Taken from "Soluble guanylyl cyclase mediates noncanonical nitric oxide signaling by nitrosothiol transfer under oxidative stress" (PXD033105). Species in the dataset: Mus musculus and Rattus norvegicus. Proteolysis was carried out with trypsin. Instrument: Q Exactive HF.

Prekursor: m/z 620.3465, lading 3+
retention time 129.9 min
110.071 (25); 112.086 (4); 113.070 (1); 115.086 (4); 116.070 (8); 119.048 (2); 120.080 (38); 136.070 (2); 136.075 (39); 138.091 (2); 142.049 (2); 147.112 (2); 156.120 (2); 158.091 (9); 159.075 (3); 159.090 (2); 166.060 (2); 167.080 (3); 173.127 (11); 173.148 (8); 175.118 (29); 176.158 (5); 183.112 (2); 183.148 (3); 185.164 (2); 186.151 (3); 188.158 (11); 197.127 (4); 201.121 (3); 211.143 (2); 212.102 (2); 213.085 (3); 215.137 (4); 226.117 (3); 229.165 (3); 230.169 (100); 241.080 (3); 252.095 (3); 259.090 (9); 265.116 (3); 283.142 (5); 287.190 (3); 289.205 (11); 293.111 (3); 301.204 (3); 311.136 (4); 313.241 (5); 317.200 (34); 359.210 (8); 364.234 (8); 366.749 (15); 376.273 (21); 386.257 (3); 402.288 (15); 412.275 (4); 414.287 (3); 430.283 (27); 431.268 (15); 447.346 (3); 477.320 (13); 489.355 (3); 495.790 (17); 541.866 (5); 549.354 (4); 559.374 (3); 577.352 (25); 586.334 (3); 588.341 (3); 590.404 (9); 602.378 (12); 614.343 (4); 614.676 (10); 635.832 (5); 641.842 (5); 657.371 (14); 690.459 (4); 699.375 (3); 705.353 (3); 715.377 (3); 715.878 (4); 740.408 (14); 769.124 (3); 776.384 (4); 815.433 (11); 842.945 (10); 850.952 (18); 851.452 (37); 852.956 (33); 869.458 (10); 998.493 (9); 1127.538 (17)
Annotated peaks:
112.09 → imm. R-NH3
120.08 → imm. F
136.08 → imm. Y
158.09 → y1-NH3
173.13 → internal-IS-CO
175.12 → y1
183.11 → internal-IS-H2O
201.12 → internal-IS
230.17 → whole tag
241.08 → internal-EE-H2O
259.09 → internal-EE
265.12 → internal-YE-CO
283.14 → internal-FY-CO
289.21 → a1
293.11 → internal-YE
301.20 → y3-H2O++
311.14 → internal-FY
317.20 → b1
366.75 → y4++
402.29 → a2
412.28 → b2-H2O
430.28 → b2
431.27 → y5++
495.79 → y6++
549.35 → a3
577.35 → b3
602.38 → y3-NH3
614.34 → parent-H2O+++
641.84 → y8++
715.38 → y9++
715.88 → y9++ 13C
740.41 → b4
851.45 → b5-H2O
869.46 → b5
998.49 → b6
1127.54 → b7
Proposed peptides:
#1 [+229.1629]-SIFYEEEISK[+229.1629]R	very strong, 99%
Modified residues: a TMT 6/10/11-plex tag on the N-terminus and a TMT 6/10/11-plex tag on K10
Chemical formula: C79[13C]8H137N17[15N]2O25
Theoretical neutral mass: 1858.0242 Da
Mass error: -3.5 ppm
Share of listed intensity explained: 63%
Backbone bonds with an ion: 8 of 10
Neutral mass: 1858.018 Da
Stretches of unproven order: I8-K10